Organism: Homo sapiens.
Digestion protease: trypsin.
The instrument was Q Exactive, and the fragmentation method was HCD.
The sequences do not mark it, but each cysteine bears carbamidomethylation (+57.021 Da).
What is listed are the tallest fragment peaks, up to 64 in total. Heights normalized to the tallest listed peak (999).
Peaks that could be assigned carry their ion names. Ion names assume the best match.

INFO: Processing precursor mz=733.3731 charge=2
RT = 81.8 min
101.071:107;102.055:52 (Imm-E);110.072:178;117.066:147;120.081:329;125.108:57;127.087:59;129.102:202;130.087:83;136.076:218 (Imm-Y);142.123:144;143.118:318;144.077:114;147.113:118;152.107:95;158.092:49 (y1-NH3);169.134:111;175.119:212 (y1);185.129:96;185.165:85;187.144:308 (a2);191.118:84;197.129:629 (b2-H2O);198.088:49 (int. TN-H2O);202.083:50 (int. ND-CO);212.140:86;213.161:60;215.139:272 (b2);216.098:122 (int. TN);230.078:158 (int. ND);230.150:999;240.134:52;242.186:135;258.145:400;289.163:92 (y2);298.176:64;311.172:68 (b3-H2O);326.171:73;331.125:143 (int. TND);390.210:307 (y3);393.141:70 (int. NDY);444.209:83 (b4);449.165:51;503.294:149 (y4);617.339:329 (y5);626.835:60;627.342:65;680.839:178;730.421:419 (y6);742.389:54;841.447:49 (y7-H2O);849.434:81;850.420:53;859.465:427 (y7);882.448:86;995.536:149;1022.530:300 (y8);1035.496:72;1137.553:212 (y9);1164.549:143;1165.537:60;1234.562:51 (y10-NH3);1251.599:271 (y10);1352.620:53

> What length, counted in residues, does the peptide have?
Residues: 12.

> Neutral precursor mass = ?
With 1.00728 as the proton mass, (m/z − 1.00728) × 2 = 1464.732 Da.

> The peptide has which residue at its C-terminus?
R, that is, arginine.

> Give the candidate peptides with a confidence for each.
LTNDYELNITNR
Assignment confidence: strong

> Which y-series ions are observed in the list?
y1, y2, y3, y4, y5, y6, y7, y8, y9 and y10.

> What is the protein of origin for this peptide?
Serpin B13 (SERPINB13, Q9UIV8), residues 96 to 107.